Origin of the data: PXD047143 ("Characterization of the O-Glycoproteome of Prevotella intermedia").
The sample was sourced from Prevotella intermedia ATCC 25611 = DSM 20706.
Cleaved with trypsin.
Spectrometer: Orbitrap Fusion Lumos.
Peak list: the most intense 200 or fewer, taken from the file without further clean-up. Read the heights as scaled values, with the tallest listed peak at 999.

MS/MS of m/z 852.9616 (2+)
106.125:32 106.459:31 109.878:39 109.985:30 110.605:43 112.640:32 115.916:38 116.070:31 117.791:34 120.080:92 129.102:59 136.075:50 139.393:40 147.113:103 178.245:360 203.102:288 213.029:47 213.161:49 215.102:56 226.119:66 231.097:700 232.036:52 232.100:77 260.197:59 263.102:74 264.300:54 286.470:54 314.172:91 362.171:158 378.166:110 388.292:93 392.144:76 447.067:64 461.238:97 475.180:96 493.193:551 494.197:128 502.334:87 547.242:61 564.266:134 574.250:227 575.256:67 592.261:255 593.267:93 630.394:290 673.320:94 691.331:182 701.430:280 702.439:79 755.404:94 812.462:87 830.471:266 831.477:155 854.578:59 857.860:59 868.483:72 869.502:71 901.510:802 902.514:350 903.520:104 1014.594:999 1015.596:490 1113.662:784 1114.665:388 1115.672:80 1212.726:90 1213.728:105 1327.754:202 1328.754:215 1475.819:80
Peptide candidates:
- TEFDVVLAEAGANKLK - 99%
Modified residues: none
Elemental formula: C76H125N19O25
Backbone bonds with an ion: 13 of 15
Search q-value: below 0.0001
Species: Prevotella intermedia
Measured neutral mass: 1703.909 Da
Residues the ladder does not order: T1-E2, G11-A12
Ions assigned: y10 at 1014.594 | y9 at 901.510 | y11 at 1113.662 | b2 at 231.097 | b4 at 493.193 | y10 M+1 at 1015.596 | y11 M+1 at 1114.665 | y9 M+1 at 902.514 | y6 at 630.394 | a2 at 203.102 | y7 at 701.430 | y8 at 830.471 | b5 at 592.261 | b5-18 at 574.250 | y13 M+1 at 1328.754 | y13 at 1327.754 | b6 at 691.331 | internal FDV at 362.171 | y8 M+1 at 831.477 | a5 at 564.266 | b4 M+1 at 494.197 | b3 at 378.166 | y12 M+1 at 1213.728 | y9 M+2 at 903.520 | y1 at 147.113 | internal FDVV at 461.238 | b4-18 at 475.180 | b6-18 at 673.320 | y3 at 388.292 | b5 M+1 at 593.267 | immonium F at 120.080 | internal DVV at 314.172 | y12 at 1212.726 | y8-18 at 812.462 | y4 at 502.334 | y11 M+2 at 1115.672 | y7 M+1 at 702.439 | b2 M+1 at 232.100 | internal EFD at 392.144 | internal FD at 263.102 | b5-18 M+1 at 575.256 | y1-18 at 129.102 | y2 at 260.197 | internal DV at 215.102 | internal VL at 213.161